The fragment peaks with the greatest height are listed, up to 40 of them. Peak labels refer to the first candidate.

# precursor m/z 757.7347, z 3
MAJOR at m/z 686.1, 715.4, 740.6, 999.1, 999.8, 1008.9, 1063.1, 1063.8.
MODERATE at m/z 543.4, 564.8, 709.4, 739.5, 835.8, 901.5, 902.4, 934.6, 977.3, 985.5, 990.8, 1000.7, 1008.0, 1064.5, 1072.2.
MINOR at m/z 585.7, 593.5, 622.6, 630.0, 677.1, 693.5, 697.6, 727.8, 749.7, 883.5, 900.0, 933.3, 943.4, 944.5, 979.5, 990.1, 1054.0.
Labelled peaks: -
Candidate: no confident match

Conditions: The sample was taken from Mus musculus. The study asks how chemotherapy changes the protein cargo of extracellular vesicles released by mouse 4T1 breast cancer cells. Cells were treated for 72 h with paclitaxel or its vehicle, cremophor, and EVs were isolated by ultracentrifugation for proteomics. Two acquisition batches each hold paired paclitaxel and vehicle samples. Conditions of this sample: strain: 4T1; material: extracellular vesicles; treatment: paclitaxel; time: 72 h; medium: EV-depleted medium with 5% FBS. MS/MS acquired on LTQ Orbitrap Elite. Low-resolution MS/MS; allow 0.5 m/z on fragment masses.